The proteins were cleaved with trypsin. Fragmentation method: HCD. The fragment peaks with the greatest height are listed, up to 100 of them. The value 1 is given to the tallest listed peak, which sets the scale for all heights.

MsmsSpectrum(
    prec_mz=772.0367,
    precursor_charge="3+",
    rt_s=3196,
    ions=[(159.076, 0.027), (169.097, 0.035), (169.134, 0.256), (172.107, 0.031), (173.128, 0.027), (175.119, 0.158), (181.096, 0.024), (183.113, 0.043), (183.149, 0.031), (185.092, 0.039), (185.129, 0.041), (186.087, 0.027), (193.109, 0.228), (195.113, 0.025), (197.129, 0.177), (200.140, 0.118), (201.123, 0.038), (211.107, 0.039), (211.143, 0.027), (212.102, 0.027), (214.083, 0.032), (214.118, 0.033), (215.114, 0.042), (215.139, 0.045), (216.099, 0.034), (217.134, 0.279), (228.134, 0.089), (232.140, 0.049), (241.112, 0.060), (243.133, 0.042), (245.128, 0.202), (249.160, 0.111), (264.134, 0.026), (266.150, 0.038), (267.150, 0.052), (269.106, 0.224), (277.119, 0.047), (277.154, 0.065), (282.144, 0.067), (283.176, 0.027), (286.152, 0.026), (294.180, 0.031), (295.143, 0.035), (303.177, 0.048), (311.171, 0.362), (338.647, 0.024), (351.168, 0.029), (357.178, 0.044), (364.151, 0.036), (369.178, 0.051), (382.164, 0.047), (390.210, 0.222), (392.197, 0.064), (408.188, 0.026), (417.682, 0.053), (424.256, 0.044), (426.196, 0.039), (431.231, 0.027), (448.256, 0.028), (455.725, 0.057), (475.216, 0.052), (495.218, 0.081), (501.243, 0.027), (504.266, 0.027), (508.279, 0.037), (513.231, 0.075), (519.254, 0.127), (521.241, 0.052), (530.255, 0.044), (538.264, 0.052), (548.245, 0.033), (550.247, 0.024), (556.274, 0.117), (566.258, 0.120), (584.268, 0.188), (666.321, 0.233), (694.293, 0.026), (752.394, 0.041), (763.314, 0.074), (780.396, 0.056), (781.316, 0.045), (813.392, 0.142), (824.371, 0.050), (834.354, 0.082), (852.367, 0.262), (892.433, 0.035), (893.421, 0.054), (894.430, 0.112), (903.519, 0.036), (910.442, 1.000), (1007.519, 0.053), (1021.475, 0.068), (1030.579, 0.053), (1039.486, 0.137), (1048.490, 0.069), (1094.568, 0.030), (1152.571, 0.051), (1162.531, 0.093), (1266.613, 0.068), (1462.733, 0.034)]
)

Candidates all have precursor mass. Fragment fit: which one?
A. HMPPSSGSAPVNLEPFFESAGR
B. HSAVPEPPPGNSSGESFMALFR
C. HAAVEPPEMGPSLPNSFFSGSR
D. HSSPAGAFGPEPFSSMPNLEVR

Answer: A
Matched ions (b and y): 20 for A, 1 for B, 2 for C and 1 for D.

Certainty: very strong, 99%
Peaks accounted for:
mz,ion
159.076,int. SA
169.097,int. AP
169.134,int. PV-CO
175.119,y1
185.092,int. PS
195.113,int. PP
197.129,int. PV
200.140,int. NL-CO
214.118,int. VN
215.114,y2-NH3
215.139,int. LE-CO
216.099,int. GSA
217.134,int. PF-CO
228.134,int. NL
232.140,y2
241.112,a2
243.133,int. LE
245.128,int. PF
264.134,int. PPS-H2O
267.150,int. FF-CO
269.106,b2
277.119,int. FE
282.144,int. PPS
286.152,y3-NH3
295.143,int. FF
303.177,y3
311.171,int. PVN
338.647,b7-H2O++
357.178,int. NLE
364.151,int. FES
369.178,int. PPSS
382.164,b8-H2O++
390.210,y4
392.197,int. PFF
417.682,b9-H2O++
424.256,int. PVNL
426.196,int. PPSSG
455.725,y8++
475.216,b10++
501.243,y5-H2O
513.231,int. PPSSGS
519.254,y5
521.241,int. EPFF
550.247,b5
666.321,y6
694.293,b7
763.314,b8-H2O
813.392,y7
824.371,a9
834.354,b9-H2O
852.367,b9
892.433,y8-H2O
893.421,y8-NH3
910.442,y8
1021.475,y9-H2O
1039.486,y9
1048.490,b11
1152.571,y10
1162.531,b12
1266.613,y11
1462.733,y13